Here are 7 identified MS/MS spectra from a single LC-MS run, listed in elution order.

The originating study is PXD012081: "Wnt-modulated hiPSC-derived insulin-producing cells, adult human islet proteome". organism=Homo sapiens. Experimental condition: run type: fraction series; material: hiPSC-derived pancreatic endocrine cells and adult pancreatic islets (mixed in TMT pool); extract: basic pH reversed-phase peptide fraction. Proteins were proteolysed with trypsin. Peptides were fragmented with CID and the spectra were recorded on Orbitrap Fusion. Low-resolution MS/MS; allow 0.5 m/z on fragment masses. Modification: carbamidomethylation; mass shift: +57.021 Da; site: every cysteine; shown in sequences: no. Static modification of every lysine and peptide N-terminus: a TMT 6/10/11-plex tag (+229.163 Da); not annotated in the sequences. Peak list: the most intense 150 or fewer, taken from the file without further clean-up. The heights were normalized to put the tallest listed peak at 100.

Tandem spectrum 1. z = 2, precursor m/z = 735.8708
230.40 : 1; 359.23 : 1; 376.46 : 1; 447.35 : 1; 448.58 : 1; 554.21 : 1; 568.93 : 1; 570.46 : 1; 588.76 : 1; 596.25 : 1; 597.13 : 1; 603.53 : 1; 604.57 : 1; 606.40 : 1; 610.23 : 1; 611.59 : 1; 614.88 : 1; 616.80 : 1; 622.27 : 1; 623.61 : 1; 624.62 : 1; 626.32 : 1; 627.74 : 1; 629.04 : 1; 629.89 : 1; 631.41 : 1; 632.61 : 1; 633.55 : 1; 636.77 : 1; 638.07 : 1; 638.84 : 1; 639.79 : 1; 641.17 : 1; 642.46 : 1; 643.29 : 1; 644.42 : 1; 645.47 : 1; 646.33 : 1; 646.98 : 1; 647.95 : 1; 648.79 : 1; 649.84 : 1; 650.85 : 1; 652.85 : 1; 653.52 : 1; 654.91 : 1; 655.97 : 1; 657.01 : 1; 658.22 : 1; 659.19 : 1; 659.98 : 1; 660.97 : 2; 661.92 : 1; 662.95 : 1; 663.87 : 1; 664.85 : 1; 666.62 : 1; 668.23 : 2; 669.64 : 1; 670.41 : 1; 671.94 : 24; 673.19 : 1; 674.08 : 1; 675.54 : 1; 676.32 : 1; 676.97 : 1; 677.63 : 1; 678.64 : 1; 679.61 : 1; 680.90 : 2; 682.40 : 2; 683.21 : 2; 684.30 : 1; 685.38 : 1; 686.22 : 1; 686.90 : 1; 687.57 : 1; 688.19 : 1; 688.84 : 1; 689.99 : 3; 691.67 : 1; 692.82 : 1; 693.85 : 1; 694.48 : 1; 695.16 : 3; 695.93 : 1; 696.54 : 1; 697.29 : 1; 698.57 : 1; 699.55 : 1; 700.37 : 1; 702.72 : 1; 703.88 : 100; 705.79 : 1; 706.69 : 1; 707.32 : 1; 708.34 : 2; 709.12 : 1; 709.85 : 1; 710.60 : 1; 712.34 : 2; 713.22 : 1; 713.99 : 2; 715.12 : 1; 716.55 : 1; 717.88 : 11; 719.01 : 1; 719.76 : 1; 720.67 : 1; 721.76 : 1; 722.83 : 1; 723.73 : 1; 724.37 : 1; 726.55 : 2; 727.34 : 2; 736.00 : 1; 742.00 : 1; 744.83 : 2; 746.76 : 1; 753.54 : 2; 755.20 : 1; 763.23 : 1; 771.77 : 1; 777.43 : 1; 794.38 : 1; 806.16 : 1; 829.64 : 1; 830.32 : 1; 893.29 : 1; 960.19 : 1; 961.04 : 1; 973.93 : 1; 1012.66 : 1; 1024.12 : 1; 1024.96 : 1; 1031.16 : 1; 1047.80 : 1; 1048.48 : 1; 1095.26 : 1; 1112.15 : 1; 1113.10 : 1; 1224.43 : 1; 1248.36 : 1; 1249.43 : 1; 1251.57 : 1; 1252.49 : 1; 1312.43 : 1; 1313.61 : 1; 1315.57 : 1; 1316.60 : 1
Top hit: EM[Oxidation]QM[Oxidation]NEAK
Certainty: 90%
Share of listed intensity explained: 0%
Organism: Homo sapiens
Observed mass: 1469.727 Da
Interpreted peaks: -

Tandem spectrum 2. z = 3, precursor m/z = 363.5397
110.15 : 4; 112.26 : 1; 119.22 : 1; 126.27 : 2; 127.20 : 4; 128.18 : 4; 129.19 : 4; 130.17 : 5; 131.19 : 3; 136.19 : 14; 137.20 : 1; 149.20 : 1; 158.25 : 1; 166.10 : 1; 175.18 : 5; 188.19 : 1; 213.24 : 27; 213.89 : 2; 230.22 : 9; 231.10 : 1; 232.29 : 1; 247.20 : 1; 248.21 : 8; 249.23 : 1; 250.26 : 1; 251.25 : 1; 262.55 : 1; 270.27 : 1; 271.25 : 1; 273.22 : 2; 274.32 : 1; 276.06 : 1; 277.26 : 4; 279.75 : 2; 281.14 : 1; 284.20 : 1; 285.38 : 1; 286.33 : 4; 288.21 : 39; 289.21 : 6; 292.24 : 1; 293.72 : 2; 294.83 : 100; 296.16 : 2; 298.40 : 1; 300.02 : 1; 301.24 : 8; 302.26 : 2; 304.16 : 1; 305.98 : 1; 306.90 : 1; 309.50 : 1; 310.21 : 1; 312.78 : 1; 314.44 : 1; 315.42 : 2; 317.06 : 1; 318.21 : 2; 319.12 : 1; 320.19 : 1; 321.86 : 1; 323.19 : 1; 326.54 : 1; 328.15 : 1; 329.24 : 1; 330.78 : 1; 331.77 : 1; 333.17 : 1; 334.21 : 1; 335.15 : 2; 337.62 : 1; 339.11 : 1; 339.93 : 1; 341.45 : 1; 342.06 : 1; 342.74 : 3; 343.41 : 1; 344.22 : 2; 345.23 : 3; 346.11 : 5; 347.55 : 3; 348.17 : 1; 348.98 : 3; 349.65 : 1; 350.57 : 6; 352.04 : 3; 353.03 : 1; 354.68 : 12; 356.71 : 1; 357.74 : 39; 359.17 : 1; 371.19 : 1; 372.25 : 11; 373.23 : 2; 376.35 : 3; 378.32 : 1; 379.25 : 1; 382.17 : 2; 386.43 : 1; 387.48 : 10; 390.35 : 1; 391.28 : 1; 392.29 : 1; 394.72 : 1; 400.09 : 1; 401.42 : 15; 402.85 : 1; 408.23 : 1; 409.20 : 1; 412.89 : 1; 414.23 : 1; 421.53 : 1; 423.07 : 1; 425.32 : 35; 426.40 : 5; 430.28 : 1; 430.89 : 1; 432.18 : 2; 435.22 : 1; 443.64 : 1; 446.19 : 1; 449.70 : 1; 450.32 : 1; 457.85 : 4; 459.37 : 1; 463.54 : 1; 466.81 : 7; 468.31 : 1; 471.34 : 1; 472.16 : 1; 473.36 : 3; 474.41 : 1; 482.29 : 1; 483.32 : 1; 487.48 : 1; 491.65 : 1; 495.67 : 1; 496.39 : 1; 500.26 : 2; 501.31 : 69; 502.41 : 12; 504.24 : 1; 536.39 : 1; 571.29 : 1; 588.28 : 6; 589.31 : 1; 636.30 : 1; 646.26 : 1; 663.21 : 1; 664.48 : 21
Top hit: AAEYHLR
Certainty: 99%
Share of listed intensity explained: 67%
Organism: Homo sapiens
Observed mass: 1087.597 Da
Interpreted peaks: 294.83 = y4(2+); 501.31 = b3; 357.74 = parent-H2O(3+); 288.21 = y2; 425.32 = y3; 213.24 = y3(2+); 664.48 = b4; 401.42 = b5(2+); 136.19 = immonium Y; 502.41 = b3 isotope; 372.25 = b2; 301.24 = b1; 588.28 = y4; 175.18 = y1; 426.40 = y3 isotope; 110.15 = immonium H; 457.85 = b6(2+); 473.36 = a3; 373.23 = b2 isotope; 589.31 = y4 isotope

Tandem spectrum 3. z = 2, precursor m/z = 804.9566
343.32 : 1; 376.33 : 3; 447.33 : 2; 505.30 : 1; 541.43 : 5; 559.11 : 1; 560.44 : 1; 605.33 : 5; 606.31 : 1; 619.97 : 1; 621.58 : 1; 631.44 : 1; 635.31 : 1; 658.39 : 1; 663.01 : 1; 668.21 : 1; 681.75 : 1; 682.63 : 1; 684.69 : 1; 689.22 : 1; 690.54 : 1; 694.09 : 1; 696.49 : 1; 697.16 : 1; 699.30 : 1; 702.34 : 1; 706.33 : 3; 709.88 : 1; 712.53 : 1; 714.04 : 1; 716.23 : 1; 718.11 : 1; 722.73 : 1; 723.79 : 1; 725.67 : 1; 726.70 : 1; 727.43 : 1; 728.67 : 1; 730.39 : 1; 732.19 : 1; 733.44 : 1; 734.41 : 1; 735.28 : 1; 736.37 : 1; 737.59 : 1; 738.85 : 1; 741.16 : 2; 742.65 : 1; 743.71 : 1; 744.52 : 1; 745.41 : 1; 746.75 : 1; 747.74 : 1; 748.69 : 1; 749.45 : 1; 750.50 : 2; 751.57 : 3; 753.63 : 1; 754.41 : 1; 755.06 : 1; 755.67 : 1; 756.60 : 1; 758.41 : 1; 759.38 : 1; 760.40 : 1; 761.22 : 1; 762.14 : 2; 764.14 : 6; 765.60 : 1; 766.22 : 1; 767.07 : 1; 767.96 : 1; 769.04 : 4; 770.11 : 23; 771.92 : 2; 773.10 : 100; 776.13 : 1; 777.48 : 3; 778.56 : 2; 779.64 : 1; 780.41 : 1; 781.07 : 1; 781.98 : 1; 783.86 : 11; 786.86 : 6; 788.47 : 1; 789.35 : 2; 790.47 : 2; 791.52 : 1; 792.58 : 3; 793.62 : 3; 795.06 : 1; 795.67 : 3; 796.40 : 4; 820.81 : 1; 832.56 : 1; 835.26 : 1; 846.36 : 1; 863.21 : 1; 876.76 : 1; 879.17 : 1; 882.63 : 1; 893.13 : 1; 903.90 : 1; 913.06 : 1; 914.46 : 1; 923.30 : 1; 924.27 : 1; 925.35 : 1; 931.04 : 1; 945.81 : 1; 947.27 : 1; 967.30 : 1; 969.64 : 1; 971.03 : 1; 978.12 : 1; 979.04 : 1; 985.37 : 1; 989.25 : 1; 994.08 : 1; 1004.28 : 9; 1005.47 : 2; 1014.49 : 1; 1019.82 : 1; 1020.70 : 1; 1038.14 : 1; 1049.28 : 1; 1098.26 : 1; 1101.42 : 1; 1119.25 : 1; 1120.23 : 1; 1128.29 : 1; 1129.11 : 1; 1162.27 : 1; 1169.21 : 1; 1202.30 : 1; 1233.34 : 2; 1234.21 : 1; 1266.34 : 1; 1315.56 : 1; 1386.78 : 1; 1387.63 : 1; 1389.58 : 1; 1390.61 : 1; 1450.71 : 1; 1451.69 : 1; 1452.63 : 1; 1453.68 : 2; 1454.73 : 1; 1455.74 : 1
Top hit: LM[Oxidation]DGTSQALAK
Certainty: 90%
Share of listed intensity explained: 3%
Organism: Homo sapiens
Observed mass: 1607.899 Da
Interpreted peaks: 605.33 = b3; 376.33 = y1; 606.31 = b3 isotope

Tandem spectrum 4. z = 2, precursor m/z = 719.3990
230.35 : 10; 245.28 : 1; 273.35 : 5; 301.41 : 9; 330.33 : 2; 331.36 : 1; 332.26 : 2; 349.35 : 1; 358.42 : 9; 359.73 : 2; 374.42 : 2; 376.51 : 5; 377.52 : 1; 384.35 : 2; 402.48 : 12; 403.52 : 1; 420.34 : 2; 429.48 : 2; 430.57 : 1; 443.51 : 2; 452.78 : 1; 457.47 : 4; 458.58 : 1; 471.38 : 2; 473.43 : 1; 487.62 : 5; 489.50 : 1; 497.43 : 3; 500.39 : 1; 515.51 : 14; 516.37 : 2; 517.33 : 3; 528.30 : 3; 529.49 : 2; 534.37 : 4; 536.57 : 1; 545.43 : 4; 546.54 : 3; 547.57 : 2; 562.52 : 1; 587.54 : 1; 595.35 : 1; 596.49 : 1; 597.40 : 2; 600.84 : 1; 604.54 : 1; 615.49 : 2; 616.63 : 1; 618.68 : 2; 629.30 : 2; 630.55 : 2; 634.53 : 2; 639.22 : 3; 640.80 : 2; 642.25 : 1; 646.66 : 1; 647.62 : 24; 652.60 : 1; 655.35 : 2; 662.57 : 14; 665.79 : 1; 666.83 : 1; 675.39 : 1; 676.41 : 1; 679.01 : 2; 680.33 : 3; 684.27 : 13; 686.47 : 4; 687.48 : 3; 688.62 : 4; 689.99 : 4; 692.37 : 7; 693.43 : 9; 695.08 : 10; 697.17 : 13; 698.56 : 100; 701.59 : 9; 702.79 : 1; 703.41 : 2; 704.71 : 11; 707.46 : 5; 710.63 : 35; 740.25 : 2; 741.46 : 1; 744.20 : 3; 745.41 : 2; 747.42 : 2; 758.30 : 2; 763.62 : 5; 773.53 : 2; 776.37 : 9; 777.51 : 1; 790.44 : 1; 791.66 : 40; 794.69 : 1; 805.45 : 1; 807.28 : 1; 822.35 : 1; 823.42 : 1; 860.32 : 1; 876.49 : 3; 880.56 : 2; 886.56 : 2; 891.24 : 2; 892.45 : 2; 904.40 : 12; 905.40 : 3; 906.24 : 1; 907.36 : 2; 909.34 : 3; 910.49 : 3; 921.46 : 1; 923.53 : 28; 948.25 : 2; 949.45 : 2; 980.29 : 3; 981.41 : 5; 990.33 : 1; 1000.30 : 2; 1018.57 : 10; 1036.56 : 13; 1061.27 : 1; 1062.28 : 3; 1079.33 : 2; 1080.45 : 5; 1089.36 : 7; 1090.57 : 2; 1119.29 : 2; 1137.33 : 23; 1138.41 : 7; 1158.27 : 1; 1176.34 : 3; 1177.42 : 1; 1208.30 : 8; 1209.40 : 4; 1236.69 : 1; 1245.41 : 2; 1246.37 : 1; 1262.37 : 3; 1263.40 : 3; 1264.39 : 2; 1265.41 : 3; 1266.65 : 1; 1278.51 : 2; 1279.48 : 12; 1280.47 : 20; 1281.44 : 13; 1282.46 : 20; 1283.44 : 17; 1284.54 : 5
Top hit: ATIFEINASSR
Certainty: 99%
Share of listed intensity explained: 31%
Organism: Homo sapiens
Observed mass: 1436.783 Da
Interpreted peaks: 791.66 = b5; 710.63 = parent-H2O(2+); 923.53 = y8; 647.62 = y6; 662.57 = b4; 515.51 = b3; 1036.56 = y9; 402.48 = b2; 1018.57 = b7 or y9-H2O; 301.41 = b1; 776.37 = y7; 487.62 = a3; 763.62 = a5; 273.35 = a1; 534.37 = y5; 497.43 = b3-H2O; 517.33 = y5-NH3; 384.35 = b2-H2O; 773.53 = b5-H2O; 374.42 = a2; 634.53 = a4; 420.34 = y4; 630.55 = y6-NH3; 777.51 = y7 isotope; 403.52 = b2 isotope

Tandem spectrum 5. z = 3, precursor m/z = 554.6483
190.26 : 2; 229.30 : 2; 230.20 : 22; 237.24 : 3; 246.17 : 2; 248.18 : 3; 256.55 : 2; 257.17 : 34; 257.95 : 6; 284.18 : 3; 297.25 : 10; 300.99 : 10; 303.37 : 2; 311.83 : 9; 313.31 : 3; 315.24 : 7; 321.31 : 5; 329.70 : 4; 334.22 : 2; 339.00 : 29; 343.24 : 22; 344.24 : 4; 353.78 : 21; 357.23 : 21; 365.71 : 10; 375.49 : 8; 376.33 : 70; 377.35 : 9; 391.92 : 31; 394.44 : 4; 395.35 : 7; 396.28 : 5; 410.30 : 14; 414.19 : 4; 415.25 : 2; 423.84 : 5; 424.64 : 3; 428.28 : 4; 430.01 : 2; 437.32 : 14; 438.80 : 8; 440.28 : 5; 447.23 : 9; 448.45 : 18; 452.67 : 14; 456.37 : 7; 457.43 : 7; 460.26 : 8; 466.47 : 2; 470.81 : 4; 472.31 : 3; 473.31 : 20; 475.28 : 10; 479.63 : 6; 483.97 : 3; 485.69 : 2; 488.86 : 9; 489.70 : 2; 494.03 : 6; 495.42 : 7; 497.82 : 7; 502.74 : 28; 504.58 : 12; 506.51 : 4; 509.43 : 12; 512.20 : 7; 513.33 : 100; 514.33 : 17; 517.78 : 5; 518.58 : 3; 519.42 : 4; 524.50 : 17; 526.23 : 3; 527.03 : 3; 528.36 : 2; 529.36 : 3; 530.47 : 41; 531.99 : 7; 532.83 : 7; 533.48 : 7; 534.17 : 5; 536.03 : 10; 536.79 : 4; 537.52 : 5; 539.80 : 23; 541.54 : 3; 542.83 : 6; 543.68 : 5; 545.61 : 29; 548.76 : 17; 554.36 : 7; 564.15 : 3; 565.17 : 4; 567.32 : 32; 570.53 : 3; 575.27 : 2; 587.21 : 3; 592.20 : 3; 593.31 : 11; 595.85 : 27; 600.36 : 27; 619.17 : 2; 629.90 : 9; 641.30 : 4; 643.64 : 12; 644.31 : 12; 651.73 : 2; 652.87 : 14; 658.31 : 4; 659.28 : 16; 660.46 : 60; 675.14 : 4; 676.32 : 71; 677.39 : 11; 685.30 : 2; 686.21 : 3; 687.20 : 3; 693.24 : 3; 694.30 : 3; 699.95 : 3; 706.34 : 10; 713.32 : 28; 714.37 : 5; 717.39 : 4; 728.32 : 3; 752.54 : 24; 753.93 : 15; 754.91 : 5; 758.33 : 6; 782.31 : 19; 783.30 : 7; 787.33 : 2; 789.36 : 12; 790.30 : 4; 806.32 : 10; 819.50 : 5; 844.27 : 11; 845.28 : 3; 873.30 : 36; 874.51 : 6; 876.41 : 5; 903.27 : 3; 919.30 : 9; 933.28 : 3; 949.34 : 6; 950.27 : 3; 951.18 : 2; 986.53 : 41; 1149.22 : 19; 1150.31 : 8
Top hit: LPCLCIYHK
Certainty: 99%
Share of listed intensity explained: 39%
Observed mass: 1660.923 Da
Interpreted peaks: 513.33 = y2; 676.32 = y3; 376.33 = y1; 660.46 = y8(2+); 986.53 = b6; 873.30 = b5; 257.17 = y2(2+); 713.32 = b4; 600.36 = b3; 343.24 = b1; 357.23 = b4(2+); 548.76 = parent-H2O(3+); 514.33 = y2 isotope; 659.28 = y3-NH3; 437.32 = b5(2+); 789.36 = y4; 644.31 = b8(2+); 677.39 = y3 isotope; 475.28 = y5(2+); 377.35 = y1 isotope; 714.37 = b4 isotope; 440.28 = b2; 790.30 = y4 isotope

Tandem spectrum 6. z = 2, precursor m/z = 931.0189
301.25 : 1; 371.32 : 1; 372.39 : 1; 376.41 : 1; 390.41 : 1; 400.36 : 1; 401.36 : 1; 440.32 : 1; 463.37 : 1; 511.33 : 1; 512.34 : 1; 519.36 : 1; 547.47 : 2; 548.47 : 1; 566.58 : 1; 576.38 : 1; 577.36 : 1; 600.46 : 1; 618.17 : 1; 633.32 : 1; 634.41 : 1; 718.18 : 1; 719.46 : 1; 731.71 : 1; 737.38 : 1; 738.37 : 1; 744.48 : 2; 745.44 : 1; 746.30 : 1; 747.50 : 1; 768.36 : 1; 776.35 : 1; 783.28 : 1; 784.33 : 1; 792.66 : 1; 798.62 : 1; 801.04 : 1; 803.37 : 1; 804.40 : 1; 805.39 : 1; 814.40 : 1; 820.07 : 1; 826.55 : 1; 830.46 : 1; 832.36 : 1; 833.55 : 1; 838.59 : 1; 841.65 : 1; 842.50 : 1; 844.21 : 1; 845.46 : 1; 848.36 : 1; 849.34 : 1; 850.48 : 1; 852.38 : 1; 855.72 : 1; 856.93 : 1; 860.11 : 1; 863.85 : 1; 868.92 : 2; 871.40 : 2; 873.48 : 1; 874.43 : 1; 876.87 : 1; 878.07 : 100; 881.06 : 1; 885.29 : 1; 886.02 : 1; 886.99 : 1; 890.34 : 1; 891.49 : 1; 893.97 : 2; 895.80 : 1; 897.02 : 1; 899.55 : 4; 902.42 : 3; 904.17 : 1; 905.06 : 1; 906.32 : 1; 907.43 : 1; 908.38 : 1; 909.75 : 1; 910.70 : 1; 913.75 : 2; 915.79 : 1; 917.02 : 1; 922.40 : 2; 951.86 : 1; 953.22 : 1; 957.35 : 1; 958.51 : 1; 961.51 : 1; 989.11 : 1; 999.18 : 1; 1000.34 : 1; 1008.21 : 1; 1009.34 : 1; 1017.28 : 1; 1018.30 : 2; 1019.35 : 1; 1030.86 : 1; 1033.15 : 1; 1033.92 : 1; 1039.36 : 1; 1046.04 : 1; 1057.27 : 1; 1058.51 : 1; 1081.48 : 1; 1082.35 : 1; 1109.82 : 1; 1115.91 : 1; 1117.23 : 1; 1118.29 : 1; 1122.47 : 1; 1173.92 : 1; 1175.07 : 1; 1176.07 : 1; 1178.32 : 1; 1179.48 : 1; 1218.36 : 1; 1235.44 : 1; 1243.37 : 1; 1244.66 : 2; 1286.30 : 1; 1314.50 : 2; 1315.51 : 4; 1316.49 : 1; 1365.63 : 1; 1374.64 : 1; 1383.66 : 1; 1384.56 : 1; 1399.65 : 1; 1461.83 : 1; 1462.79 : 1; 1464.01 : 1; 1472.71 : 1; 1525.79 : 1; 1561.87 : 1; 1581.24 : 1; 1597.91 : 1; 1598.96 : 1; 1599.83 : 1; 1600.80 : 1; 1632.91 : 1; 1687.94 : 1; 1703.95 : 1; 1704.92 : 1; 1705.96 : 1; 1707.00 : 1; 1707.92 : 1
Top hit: AVFPCPSEPALSK
Certainty: 90%
Share of listed intensity explained: 0%
Organism: Homo sapiens
Observed mass: 1860.023 Da
Interpreted peaks: -

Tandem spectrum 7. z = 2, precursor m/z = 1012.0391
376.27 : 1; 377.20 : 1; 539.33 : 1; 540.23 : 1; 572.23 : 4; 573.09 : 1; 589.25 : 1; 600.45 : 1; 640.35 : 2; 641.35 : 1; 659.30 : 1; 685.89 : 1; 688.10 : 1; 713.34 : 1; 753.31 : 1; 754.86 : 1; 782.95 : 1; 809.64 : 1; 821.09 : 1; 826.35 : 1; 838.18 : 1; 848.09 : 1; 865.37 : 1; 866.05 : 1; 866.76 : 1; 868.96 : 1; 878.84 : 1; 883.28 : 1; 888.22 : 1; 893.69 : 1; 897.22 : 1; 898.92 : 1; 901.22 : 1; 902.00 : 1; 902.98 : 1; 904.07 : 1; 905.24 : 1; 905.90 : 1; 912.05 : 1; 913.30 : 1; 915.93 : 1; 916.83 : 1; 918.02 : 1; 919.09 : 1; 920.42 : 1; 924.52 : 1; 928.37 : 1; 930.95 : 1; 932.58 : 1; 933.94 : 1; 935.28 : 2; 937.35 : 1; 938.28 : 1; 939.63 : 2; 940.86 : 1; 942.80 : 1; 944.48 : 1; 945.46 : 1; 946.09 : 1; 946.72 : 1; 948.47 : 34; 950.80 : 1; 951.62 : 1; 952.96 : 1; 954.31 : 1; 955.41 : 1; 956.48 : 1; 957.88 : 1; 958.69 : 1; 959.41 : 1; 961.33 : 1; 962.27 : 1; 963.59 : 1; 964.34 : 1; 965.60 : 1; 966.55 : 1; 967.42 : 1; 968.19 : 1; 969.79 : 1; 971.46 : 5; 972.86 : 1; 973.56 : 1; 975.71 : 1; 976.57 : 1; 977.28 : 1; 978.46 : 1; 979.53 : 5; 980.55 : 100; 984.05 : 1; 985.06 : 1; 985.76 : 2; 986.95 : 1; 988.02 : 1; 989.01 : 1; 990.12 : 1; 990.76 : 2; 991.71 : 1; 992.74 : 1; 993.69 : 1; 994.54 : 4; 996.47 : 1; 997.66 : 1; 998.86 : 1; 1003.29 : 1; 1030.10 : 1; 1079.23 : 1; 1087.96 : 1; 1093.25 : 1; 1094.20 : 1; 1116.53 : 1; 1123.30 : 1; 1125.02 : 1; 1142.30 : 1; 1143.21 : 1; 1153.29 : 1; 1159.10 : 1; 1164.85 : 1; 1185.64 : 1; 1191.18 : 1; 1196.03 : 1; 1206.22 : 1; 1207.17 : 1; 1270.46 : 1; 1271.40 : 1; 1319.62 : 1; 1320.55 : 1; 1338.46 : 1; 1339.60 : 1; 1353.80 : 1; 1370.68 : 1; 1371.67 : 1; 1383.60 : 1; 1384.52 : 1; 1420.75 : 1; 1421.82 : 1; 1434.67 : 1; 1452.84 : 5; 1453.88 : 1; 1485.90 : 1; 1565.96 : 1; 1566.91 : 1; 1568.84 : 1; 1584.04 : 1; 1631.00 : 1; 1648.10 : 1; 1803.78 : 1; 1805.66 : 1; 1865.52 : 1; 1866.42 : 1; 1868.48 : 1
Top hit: M[Oxidation]M[Oxidation]ETFQQLITYK
Certainty: 90%
Share of listed intensity explained: 3%
Organism: Homo sapiens
Observed mass: 2022.064 Da
Interpreted peaks: 994.54 = y6; 640.35 = y3; 641.35 = y3 isotope